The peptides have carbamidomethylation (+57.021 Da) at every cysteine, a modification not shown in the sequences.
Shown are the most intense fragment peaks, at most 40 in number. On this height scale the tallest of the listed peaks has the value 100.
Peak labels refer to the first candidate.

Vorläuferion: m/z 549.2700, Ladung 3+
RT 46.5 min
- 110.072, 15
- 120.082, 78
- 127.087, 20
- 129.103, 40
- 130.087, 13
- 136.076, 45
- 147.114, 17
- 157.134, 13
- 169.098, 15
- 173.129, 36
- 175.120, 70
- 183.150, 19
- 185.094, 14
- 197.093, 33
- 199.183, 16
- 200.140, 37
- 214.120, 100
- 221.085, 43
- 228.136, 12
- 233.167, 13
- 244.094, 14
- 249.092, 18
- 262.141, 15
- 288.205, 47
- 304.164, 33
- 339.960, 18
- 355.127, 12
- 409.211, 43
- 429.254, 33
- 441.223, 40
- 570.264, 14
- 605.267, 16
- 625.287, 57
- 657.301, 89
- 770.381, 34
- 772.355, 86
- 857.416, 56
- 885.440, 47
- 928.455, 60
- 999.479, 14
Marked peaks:
175.120  y_1
304.164  y_2
441.223  y_3
570.264  y_4
657.301  y_5
770.381  y_6
857.416  y_7
928.455  y_8
249.092  b_2
605.267  b_5
185.094  b_2-CH4SO
772.355  b_7-NH3
110.072  H immonium
Rank 1: M[+15.9949]TENLLASLSEHER (prob. 0.99)
Mods: oxidation on M1
Elemental formula: C67H112N20O26S
Error: +6.3 ppm
Matched intensity: 39%
Cleavages seen: 10 of 13
Source protein: GATOR1 complex protein NPRL3 (NPRL3, Q12980)
Organism: Homo sapiens
Observed mass: 1644.788 Da
Residues the ladder does not order: M1-T2, E3-L5

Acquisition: Taxon: Homo sapiens. For digestion, trypsin was used. Fragmentation was done with HCD.